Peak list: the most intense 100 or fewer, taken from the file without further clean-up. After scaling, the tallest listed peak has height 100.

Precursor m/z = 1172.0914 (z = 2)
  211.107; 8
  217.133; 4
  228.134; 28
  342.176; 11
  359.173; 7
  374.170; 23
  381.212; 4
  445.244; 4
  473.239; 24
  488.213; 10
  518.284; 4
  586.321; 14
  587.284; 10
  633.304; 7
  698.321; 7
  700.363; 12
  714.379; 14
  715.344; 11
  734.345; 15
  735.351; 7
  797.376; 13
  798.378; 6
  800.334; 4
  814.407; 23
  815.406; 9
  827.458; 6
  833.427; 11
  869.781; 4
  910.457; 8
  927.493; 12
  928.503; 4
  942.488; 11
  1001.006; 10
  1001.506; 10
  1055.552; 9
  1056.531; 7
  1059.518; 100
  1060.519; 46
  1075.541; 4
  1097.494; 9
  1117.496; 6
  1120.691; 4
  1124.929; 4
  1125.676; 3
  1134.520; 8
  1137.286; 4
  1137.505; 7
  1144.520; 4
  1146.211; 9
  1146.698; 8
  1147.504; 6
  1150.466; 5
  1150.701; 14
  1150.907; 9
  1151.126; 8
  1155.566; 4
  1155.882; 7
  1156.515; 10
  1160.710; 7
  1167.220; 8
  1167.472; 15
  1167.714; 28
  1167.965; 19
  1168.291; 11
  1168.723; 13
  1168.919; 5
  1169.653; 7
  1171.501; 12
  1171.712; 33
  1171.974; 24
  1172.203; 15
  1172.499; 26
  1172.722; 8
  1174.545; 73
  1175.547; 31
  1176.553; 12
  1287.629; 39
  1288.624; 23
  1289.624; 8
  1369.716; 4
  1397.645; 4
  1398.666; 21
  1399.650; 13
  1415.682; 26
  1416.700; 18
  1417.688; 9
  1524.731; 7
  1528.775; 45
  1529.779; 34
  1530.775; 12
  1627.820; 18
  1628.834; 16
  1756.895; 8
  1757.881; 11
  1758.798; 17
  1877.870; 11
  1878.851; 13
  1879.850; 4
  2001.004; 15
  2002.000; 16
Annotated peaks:
* 518.284 = y4
* 633.304 = y5 +D
* 833.427 = y7 +VT
* 1059.518 = y9 +PE
* 1174.545 = y10 +D
* 1287.629 = y11 +I
* 1415.682 = y12 +Q
* 1528.775 = y13 +L
* 1756.895 = y15 +EV
* 2001.004 = y17 +PF
* 1001.006 = y17^2
* 228.134 = b2 +NL
* 342.176 = b3 +N
* 715.344 = b6 +PFE
* 814.407 = b7 +V
* 927.493 = b8 +L
* 1055.552 = b9 +Q
* 1398.666 = y12-NH3
* 211.107 = b2-NH3
* 797.376 = b7-NH3
* 910.457 = b8-NH3
* 359.173 = internal NPF
* 374.170 = internal PFE
* 473.239 = internal PFEV
* 488.213 = internal NPFE
* 586.321 = internal PFEVL
* 714.379 = internal PFEVLQ
* 798.378 = b7-NH3 isotope
* 815.406 = b7 isotope
* 928.503 = b8 isotope
* 1001.506 = y17^2 isotope
* 1060.519 = y9 isotope
* 1175.547 = y10 isotope
* 1176.553 = y10 2nd isotope
* 1288.624 = y11 isotope
* 1289.624 = y11 2nd isotope
* 1529.779 = y13 isotope
* 1530.775 = y13 2nd isotope
* 2002.000 = y17 isotope
Proposed sequence: NLNPFEVLQIDPEVTDEEIK as its M+1 isotope (90%)
Modified residues: none
Matched intensity: 57%
Protein's organism: Homo sapiens

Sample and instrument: The sample comes from Homo sapiens. Experimental condition: material: cell lysate tryptic digest; method: 1D RP UHPLC-MS/MS, 480 min gradient. Fragmentation = HCD.